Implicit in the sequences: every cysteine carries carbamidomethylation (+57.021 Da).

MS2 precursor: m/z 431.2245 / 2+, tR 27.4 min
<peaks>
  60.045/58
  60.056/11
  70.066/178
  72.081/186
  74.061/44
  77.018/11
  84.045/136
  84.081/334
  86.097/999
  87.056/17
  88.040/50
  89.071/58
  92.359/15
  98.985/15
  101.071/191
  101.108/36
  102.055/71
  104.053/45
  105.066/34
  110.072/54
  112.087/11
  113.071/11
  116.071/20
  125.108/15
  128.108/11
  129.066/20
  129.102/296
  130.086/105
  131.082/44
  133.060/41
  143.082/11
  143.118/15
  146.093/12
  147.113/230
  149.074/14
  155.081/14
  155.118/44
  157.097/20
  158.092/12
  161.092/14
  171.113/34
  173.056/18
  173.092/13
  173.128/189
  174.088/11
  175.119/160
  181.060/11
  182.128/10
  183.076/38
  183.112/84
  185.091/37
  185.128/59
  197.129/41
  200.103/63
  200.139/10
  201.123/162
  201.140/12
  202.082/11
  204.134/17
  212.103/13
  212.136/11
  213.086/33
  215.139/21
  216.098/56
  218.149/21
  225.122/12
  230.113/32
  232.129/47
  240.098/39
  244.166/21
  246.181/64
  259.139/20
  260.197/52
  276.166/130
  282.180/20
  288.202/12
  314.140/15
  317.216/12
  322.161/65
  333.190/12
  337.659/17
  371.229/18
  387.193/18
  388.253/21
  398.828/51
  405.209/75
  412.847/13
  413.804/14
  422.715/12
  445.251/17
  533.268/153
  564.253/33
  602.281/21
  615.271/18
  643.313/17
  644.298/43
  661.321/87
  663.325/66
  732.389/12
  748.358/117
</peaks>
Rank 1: LSQQETR
Est. probability: 99%
Close rivals: n/a
Mods: none
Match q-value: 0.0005
Taxon: Glycine max
Precursor neutral mass: 860.434 Da
Order taken from the database: none
Fragment ions: y1 175.119; y2 276.166; y3 405.209; y4 533.268; y5 661.321; y6 748.358; b2 201.123; y1-NH3 158.092; y2-NH3 259.139; y5-H2O 643.313; y5-NH3 644.298; y5-H2O++ 322.161; b2-H2O 183.112; a2 173.128; precursor-NH3++ 422.715; immonium S 60.045; immonium T 74.061; immonium E-H2O 84.045; immonium L/I 86.097; immonium Q 101.071; immonium E 102.055; immonium R-NH3 112.087

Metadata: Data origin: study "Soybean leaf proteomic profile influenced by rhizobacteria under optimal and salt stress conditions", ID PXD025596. The sample was sourced from Glycine max. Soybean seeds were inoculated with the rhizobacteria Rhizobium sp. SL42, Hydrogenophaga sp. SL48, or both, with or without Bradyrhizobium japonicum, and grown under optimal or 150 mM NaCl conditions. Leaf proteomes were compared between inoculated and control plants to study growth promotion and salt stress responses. The sample: material: leaf; setting: growth chamber, vermiculite; time: 28 days after planting. Digested with trypsin. MS used: Q Exactive HF.